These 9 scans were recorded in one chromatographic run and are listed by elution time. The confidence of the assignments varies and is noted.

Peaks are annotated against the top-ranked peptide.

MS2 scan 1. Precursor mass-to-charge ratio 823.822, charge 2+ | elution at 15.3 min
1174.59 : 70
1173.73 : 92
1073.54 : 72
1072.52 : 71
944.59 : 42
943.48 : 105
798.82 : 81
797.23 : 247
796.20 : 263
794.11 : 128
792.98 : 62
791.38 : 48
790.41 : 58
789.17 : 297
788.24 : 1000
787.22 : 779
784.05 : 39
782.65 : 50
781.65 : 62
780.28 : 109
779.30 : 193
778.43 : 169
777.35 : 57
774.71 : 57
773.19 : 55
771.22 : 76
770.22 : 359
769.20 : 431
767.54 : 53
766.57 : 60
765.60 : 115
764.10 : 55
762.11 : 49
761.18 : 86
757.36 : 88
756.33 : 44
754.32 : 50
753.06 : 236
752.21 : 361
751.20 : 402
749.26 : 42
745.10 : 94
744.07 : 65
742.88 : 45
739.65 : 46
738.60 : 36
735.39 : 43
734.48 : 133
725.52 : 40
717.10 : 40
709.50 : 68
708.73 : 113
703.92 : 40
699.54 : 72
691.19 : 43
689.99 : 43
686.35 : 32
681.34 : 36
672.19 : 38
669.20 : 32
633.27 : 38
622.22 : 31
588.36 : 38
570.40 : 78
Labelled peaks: y5 (570.40), y6 +E (699.54), y8 +ED (943.48), y9 +E (1072.52), y10 +T (1173.73), y11²⁺ +Y(+79.97) (708.73), y13²⁺ +AS (788.24), y8+i (944.59), y10+i (1174.59)
Top candidate: AASY(+79.97)TEEDENHTAK as its M+1 isotope
Est. probability: 65%
Alternative assignments: AAS(+79.97)YTEEDENHTAK as its M+1 isotope (prob. 10%); AASYT(+79.97)EEDENHTAK as its M+1 isotope (prob. 10%)
Too few site-determining ions to place the modification firmly.
Measured neutral mass: 1645.629 Da (M+1 peak)

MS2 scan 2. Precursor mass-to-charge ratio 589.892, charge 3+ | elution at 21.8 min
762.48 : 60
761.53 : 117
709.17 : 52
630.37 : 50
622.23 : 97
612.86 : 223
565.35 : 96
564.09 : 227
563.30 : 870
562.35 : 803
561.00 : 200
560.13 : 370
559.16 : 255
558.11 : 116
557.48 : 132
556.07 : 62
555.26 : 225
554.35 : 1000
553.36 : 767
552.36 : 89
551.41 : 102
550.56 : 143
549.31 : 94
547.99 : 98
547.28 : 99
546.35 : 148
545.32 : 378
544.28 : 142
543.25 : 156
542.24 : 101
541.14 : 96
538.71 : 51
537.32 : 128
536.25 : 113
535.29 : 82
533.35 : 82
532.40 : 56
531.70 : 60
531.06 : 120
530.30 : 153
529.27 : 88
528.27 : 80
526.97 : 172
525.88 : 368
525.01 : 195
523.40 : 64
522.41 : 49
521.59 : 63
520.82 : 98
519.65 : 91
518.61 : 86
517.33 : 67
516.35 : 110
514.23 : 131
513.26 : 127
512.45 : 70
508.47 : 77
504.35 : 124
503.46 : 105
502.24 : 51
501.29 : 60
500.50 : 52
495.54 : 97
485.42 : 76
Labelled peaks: nothing assigned
Top candidate: not identified
Measured neutral mass: 1766.654 Da

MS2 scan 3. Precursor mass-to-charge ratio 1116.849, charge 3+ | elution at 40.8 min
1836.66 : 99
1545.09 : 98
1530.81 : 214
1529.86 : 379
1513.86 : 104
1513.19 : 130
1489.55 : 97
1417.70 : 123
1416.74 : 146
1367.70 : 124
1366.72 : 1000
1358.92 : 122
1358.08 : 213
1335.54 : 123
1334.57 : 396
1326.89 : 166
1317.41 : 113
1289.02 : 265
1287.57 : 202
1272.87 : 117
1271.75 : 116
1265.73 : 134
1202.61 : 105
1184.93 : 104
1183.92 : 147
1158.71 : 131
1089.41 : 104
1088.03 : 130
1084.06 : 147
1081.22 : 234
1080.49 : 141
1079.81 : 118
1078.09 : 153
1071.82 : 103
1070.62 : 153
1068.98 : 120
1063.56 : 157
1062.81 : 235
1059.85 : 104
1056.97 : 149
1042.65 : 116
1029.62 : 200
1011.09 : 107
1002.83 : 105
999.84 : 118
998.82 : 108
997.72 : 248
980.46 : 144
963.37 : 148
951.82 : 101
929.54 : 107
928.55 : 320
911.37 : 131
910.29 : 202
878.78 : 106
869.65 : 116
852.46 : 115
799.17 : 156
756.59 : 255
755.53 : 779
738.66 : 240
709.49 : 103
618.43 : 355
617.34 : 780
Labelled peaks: y7 (755.53), y12 (1271.75), y24²⁺ (1366.72), b5 (617.34), b8 +PTL (928.55), b9 +T (1029.62), b10 +E (1158.71), b11 +E (1287.57), b12 +E (1416.74), b13 +I (1529.86), b5+i (618.43), y7+i (756.59), b8+i (929.54), y12+i (1272.87), b12+i (1417.70), b13+i (1530.81)
Top candidate: SREEDPTLTEEEIS(+79.97)AM(+15.99)YSSVN(+0.98)KPGQLVNK
Est. probability: 35%
Alternative assignments: SREEDPTLTEEEISAM(+15.99)Y(+79.97)SSVNKPGQLVNK as its M+1 isotope (prob. 25%); SREEDPTLTEEEIS(+79.97)AM(+15.99)YSSVNKPGQLVN(+0.98)K (prob. 10%); SREEDPTLTEEEIS(+79.97)AM(+15.99)YSSVNKPGQ(+0.98)LVNK (prob. 5%)
Measured neutral mass: 3347.525 Da

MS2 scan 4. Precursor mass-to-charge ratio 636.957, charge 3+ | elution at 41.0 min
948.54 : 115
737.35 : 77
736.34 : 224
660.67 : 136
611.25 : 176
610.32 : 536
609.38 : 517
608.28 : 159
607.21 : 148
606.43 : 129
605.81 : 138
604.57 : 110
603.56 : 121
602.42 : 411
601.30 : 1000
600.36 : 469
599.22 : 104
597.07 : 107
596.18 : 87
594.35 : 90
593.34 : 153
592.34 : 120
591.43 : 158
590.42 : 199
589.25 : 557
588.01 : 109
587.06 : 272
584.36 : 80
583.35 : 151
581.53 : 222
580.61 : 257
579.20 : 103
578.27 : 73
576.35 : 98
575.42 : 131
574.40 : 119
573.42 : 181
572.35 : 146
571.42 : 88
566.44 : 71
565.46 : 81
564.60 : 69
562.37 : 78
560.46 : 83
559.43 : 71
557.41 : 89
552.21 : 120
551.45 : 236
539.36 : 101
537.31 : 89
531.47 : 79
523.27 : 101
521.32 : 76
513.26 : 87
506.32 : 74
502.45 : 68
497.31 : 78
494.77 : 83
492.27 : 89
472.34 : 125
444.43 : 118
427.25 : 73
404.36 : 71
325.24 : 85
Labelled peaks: y4 (492.27), y5 +P (589.25), y6 +M(+15.99) (736.34), y7²⁺ +A (404.36), b7²⁺ (494.77), b8²⁺ +I (551.45), b9²⁺ +A (587.06), y5+i (590.42), y6+i (737.35)
Top candidate: KYPDY(+79.97)IQIAM(+15.99)PTESR as its M+1 isotope
Est. probability: 25%
Alternative assignments: KY(+79.97)PDYIQIAM(+15.99)PTESR as its M+1 isotope (prob. 25%)
Too few site-determining ions to place the modification firmly.
Measured neutral mass: 1907.849 Da (M+1 peak)

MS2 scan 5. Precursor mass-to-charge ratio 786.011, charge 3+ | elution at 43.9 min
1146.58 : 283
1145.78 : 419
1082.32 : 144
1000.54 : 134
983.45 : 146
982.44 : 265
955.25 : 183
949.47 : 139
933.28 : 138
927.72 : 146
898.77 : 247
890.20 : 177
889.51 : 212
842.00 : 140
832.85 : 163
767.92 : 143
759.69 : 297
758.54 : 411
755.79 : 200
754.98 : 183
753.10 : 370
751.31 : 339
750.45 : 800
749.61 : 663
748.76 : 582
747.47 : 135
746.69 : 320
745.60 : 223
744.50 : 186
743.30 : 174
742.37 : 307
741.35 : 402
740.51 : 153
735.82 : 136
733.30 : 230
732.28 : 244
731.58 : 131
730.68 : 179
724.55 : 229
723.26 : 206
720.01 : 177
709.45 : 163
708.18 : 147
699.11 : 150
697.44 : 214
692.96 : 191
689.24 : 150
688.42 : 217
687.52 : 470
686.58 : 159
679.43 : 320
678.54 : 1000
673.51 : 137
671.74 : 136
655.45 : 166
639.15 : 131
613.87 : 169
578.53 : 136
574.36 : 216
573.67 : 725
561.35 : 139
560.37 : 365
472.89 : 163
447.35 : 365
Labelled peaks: y4 (447.35), y5 +L (560.37), y6 +L (673.51), y12²⁺ (639.15), y13²⁺ +P (687.52), b8 (982.44), b13²⁺ (741.35), b15²⁺ +NS (842.00), b16²⁺ +L (898.77), b17²⁺ +L (955.25), y6-H2O (655.45), y5+i (561.35), b8+i (983.45)
Top candidate: FQSDSSSY(+79.97)PTVDSNSLLGQSR as its M+1 isotope
Est. probability: 50%
Alternative assignments: FQS(+79.97)DSSSYPTVDSNSLLGQSR as its M+1 isotope (prob. 10%); FQSDSS(+79.97)SYPTVDSNSLLGQSR as its M+1 isotope (prob. 10%); FQSDS(+79.97)SSYPTVDSNSLLGQSR as its M+1 isotope (prob. 10%)
Too few site-determining ions to place the modification firmly.
Measured neutral mass: 2355.011 Da (M+1 peak)

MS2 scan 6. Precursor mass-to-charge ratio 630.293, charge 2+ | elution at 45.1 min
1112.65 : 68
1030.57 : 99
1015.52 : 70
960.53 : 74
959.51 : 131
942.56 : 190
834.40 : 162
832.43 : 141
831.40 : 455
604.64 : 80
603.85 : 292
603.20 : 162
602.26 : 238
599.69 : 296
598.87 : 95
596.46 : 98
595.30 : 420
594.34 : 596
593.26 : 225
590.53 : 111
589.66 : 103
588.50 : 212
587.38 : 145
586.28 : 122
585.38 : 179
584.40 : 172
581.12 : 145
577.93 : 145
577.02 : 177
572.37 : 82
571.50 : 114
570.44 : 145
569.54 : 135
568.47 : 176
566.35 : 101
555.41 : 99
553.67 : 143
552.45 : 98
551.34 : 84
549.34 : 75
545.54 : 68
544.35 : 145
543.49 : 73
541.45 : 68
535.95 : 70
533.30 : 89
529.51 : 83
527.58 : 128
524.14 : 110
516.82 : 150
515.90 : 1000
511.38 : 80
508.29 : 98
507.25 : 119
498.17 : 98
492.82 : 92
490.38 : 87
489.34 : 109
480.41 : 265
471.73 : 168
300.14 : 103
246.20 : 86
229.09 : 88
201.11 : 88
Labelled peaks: y2 +VK (246.20), y4 +NE (489.34), y5 +V (588.50), y6 +Y(+79.97) (831.40), y7 +Q (959.51), y7²⁺ (480.41), y8 +A (1030.57), y8²⁺ (515.90), b2 +DL (229.09), b3 +A (300.14), b9 (1112.65), a2 (201.11), y5+i (589.66), y6+i (832.43), y7+i (960.53)
Top candidate: DLAQY(+79.97)VNEVK as its M+1 isotope
Est. probability: 99%
Calculated monoisotopic mass: 1257.5642 Da
Matched intensity: 30%
Measured neutral mass: 1258.571 Da (M+1 peak)

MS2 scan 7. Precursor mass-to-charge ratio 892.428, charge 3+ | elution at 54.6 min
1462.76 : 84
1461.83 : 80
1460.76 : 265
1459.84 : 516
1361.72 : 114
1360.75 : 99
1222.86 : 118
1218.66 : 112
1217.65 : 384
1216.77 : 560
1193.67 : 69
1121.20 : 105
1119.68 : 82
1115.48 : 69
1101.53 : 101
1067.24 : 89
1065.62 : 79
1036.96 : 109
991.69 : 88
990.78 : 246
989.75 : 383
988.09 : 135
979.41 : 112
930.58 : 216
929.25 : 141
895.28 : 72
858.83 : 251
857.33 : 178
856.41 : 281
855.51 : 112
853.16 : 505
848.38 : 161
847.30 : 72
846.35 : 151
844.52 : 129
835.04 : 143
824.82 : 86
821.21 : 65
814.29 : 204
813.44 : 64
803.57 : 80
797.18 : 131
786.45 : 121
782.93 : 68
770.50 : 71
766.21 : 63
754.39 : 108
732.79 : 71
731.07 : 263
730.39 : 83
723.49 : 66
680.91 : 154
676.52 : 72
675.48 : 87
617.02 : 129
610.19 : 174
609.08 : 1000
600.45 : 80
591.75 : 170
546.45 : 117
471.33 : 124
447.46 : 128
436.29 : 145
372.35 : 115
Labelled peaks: y5 (447.46), y6 +V (546.45), y7 +E (675.48), y8 +Q (803.57), y11 +QST (1119.68), y12 +P (1216.77), y12²⁺ (609.08), b5 (436.29), b10 (989.75), b12 +Y(+79.97)Q (1360.75), b12²⁺ (680.91), b13 +V (1459.84), b13²⁺ (730.39), b19²⁺ (1065.62), b20²⁺ +V (1115.48), b23²⁺ +SGA (1222.86), y8-NH3 (786.45), b10+i (990.78), y12+i (1217.65), b13+i (1460.76)
Top candidate: PGLPAPDELVY(+79.97)QVPQSTQEVSGAGR
Est. probability: 90%
Calculated monoisotopic mass: 2674.2640 Da
Matched intensity: 45%
Measured neutral mass: 2674.262 Da

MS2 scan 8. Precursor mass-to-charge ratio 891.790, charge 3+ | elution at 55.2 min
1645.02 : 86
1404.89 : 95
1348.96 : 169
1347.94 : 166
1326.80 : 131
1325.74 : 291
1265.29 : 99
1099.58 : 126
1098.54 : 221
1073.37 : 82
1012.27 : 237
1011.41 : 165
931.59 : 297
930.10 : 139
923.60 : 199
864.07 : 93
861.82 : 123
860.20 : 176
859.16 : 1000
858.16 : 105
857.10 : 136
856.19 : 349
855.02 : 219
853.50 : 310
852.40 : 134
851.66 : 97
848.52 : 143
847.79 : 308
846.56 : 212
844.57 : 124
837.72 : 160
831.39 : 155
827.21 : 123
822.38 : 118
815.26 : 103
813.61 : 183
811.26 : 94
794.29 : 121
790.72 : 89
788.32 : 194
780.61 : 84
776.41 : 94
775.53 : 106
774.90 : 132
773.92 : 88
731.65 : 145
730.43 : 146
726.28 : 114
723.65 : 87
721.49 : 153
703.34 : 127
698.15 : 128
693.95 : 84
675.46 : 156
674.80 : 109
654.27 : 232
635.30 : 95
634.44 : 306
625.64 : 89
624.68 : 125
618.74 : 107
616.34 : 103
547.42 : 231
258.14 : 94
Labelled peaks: y5 (547.42), y6 +S (634.44), y7 +S (721.49), y9 +PL (931.59), y10 +S(+79.97) (1098.54), y13 +GGL (1325.74), b12 (1347.94), b12²⁺ (674.80), b13 +G (1404.89), b15²⁺ +GL (788.32), precursor-H3PO4³⁺ (859.16), y6+i (635.30), y10+i (1099.58), b12+i (1348.96)
Top candidate: ELLVSQHTVQLVGGLS(+79.97)PLSSPSDTK as its M+1 isotope
Est. probability: 70%
Alternative assignments: ELLVSQHTVQLVGGLSPLSS(+79.97)PSDTK as its M+1 isotope (prob. 5%)
Too few site-determining ions to place the modification firmly.
Measured neutral mass: 2672.348 Da (M+1 peak)

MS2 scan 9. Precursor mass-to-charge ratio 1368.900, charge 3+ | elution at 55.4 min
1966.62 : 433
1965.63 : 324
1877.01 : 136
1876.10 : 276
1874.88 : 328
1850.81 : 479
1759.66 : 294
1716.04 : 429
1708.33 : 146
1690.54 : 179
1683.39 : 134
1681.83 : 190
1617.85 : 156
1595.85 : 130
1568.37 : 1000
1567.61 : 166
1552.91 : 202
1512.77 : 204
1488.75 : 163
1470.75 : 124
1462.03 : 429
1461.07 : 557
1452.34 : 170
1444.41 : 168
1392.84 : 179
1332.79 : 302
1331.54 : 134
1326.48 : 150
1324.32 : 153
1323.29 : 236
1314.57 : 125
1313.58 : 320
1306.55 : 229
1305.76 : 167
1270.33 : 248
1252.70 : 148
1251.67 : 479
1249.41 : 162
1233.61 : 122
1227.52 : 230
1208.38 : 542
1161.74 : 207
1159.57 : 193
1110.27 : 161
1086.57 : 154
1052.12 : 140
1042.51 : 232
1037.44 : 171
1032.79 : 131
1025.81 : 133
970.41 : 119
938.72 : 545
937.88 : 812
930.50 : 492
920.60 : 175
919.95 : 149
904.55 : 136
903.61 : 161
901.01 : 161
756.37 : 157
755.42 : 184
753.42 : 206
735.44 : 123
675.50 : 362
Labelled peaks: y6 (675.50), y8 +EV (903.61), y9 +E (1032.79), y10 +E (1161.74), y19²⁺ (1110.27), y20²⁺ +V (1159.57), y21²⁺ +P (1208.38), y22²⁺ +S (1251.67), y26²⁺ (1461.07), y28²⁺ +DV (1568.37), b8 (970.41), b11 +DVF (1331.54), b15 (1690.54), b30²⁺ (1716.04), b35²⁺ (1965.63), y26-H2O²⁺ (1452.34), b10-H3PO4 (1086.57), b11-H3PO4 (1233.61), b11-H2O (1313.58), b28-H3PO4²⁺ (1552.91), b31²⁺ or a16 (1759.66), b11-H2O+i (1314.57)
Top candidate: ENDSS(+79.97)EEVDVFQGSSPVDDIPQ(+0.98)EETEEEEVSTVNVR
Est. probability: 85%
Calculated monoisotopic mass: 4103.7016 Da
Matched intensity: 40%
Measured neutral mass: 4103.678 Da

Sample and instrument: The sample was taken from Homo sapiens. The study identifies direct substrates of the tyrosine phosphatase SHP2 (PTPN11) by combining three phosphoproteomic experiments in SHP2-knockout HEK293 cells re-expressing wild-type or substrate-trapping (C459S/D425A) SHP2 after EGF stimulation. The experiments are pull-down of the trapping mutant complex, global phosphotyrosine profiling, and an in vitro dephosphorylation assay of vanadate-released trapped substrates. DOK1 pull-downs were used for validation. Experimental condition: strain: HEK293 SHP2 knockout; material: cells; genotype: SHP2 C459S/D425A substrate-trapping mutant; treatment: EGF; extract: global, PT66 phosphotyrosine antibody and PolyMAC enrichment. The proteins underwent trypsin digestion. Precursors were fragmented using CID; instrument: LTQ Orbitrap Velos. Fragment tolerance: 0.5 m/z.